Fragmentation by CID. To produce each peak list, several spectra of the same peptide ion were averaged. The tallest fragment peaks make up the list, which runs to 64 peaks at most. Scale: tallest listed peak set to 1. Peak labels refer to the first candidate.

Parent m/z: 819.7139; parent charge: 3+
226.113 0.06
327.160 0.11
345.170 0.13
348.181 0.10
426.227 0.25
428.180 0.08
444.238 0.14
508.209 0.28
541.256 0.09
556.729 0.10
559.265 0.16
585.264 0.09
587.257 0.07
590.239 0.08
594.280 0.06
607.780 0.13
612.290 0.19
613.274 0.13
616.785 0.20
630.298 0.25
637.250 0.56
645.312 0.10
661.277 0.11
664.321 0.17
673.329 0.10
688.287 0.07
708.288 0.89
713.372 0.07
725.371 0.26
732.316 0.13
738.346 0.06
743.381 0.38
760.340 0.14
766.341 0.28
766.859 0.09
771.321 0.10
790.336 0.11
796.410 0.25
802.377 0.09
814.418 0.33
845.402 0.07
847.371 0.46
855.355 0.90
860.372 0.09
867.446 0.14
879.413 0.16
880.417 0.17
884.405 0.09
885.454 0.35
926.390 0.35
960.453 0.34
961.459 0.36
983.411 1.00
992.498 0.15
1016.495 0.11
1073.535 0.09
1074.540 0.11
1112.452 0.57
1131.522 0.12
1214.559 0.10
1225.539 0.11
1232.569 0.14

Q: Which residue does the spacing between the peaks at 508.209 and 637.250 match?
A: The two peaks differ by 129.041; this matches glutamate (E), residue mass 129.043.

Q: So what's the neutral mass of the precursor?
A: Multiplying (m/z − 1.00728) by 3 gives a neutral mass of 2456.120 Da.

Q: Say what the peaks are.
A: b3-H2O (226.113) | b4-H2O (327.160) | b4 (345.170) | y4 (348.181) | b5-H2O (426.227) | y8(2+) (428.180) | b5 (444.238) | y5 (508.209) | b6-H2O (541.256) | y11(2+) (556.729) | b6 (559.265) | b7-H2O (612.290) | y12(2+) (613.274) | b7 (630.298) | y6 (637.250) | y7 (708.288) | b8-H2O (725.371) | b8 (743.381) | b9-H2O (796.410) | b9 (814.418) | y8 (855.355) | b10-H2O (867.446) | b10 (885.454) | y9 (926.390) | y10 (983.411) | b11 (1016.495) | y11 (1112.452) | b12 (1131.522) | b13-H2O (1214.559) | y12 (1225.539) | b13 (1232.569)

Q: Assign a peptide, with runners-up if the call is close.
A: ATATVDALAAMDTLEGAFAEC(cam)SGGK - near certain, 99%